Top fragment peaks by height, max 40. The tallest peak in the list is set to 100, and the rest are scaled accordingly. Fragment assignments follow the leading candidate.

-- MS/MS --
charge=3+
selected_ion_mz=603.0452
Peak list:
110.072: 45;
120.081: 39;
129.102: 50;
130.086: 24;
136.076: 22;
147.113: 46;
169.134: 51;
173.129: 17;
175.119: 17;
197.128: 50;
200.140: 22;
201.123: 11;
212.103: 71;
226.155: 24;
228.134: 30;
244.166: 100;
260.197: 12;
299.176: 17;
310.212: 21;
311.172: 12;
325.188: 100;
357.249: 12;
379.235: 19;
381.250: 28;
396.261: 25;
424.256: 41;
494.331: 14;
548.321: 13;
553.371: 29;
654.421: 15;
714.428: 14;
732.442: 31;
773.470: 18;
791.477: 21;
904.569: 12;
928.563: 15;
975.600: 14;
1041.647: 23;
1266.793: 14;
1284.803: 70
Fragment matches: 147.113: y1 +K; 244.166: y2 +P; 357.249: y3 +L; 553.371: y5 +PV; 654.421: y6 +T; 791.477: y7 +H; 904.569: y8 +I; 975.600: y9 +A; 1284.803: y12 +PVL; 197.128: b2 +VP; 311.172: b3 +N; 424.256: b4 +L; 129.102: y1-H2O; 130.086: y1-NH3; 226.155: y2-H2O; 773.470: y7-H2O; 1266.793: y12-H2O; 169.134: a2; 396.261: a4; 200.140: NL-CO internal; 212.103: PN internal; 228.134: NL internal; 310.212: LVP internal; 325.188: PNL internal; 381.250: PVLA internal; 494.331: PVLAI internal; 110.072: immonium H
Possible peptides:
1) VPNLVPVLAIHTPVLPK	high, 99%
Modified residues: none; Formula: C87H147N21O20; Monoisotopic mass: 1806.1131 Da; Precursor mass error: +0.4 ppm; Bonds covered: 12 of 16; Precursor neutral mass: 1806.114 Da

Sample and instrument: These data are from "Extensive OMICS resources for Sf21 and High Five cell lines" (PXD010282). The study covers Spodoptera frugiperda and Trichoplusia ni. Proteolysis: trypsin. The software merged each recognised isotope cluster into one peak at charge 1.